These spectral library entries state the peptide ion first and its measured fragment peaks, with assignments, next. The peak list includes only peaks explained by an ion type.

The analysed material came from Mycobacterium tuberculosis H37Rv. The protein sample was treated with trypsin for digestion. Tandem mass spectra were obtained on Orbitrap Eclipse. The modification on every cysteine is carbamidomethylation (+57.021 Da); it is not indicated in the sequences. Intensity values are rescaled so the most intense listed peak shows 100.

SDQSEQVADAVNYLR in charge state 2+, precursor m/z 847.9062
* mass 175.12 | int 86 | id y1
* mass 258.11 | int 26 | id int(ADA)
* mass 271.18 | int 25 | id y2-NH3
* mass 285.16 | int 25 | id int(AVN)
* mass 565.31 | int 24 | id y4
* mass 664.38 | int 20 | id y5
* mass 735.42 | int 68 | id y6
* mass 850.44 | int 34 | id y7
* mass 921.48 | int 100 | id y8
* mass 1020.54 | int 46 | id y9
* mass 1148.60 | int 30 | id y10
* mass 1277.65 | int 20 | id y11
Estimated probability: 0.99

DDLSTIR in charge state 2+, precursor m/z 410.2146
* mass 158.09 | int 9 | id y1-NH3
* mass 175.12 | int 51 | id y1
* mass 203.07 | int 19 | id a2
* mass 231.06 | int 17 | id b2
* mass 271.18 | int 12 | id y2-NH3
* mass 288.20 | int 10 | id y2
* mass 389.25 | int 25 | id y3
* mass 476.28 | int 100 | id y4
* mass 589.37 | int 41 | id y5
Estimated probability: 0.99

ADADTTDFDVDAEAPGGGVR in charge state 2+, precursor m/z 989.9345
* mass 159.08 | int 13 | id a2
* mass 175.12 | int 21 | id y1
* mass 187.07 | int 28 | id b2
* mass 212.10 | int 8 | id int(PGG)
* mass 217.08 | int 21 | id int(DT)
* mass 258.11 | int 11 | id b3
* mass 263.10 | int 8 | id int(DF)
* mass 269.12 | int 7 | id int(PGGG)
* mass 270.11 | int 12 | id int(ADT-H2O)
* mass 288.12 | int 14 | id int(ADT)
* mass 300.12 | int 10 | id int(DTT-H2O)
* mass 302.10 | int 12 | id int(DAD)
* mass 318.13 | int 8 | id int(DTT)
* mass 368.19 | int 11 | id int(PGGGV)
* mass 373.13 | int 15 | id b4
* mass 378.13 | int 8 | id int(DFD)
* mass 445.25 | int 8 | id y5
* mass 456.17 | int 7 | id b5-H2O
* mass 479.18 | int 9 | id int(TDFD)
* mass 525.28 | int 31 | id y6-NH3
* mass 542.30 | int 94 | id y6
* mass 613.34 | int 79 | id y7
* mass 742.38 | int 24 | id y8
* mass 813.42 | int 100 | id y9
* mass 928.45 | int 76 | id y10
* mass 1027.52 | int 54 | id y11
* mass 1142.54 | int 50 | id y12
* mass 1289.61 | int 29 | id y13
* mass 1404.64 | int 21 | id y14
* mass 1505.68 | int 8 | id y15
Estimated probability: 0.99